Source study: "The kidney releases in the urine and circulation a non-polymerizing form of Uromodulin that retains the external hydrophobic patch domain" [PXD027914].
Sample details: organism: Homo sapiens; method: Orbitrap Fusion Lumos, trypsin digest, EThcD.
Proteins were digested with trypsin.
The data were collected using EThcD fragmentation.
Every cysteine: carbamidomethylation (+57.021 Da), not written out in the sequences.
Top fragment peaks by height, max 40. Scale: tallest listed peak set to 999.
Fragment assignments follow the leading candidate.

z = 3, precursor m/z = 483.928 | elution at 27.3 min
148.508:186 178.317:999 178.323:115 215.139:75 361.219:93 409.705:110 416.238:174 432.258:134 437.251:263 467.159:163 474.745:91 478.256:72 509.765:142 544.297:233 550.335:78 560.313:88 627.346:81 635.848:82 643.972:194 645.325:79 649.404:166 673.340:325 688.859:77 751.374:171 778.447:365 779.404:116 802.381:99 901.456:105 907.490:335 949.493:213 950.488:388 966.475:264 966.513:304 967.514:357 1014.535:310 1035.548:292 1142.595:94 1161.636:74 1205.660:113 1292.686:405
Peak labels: 361.219 (y3+ +VSR), 432.258 (y4+ +A), 560.313 (y5+ +Q), 409.705 (y7++ +EE), 416.238 (z4+), 544.297 (z5+ +Q), 673.340 (z6+ +E), 802.381 (z7+ +E), 901.456 (z8+ +V), 1014.535 (z9+ +L), 1142.595 (z10+ +Q), 635.848 (z11++ +K), 509.765 (b8++), 437.251 (c3+ +YKQ), 550.335 (c4+ +L), 649.404 (c5+ +V), 778.447 (c6+ +E), 907.490 (c7+ +E), 1035.548 (c8+ +Q), 1205.660 (c10+ +AV), 1292.686 (c11+ +S), 478.256 (p-NH3+++)
Matches:
1. YKQLVEEQAVSR (prob. 0.99)
Chemical formula: C63H104N18O21
Monoisotopic mass: 1448.7623 Da
Cleavages seen: 11 of 11
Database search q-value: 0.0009
Order taken from the database: none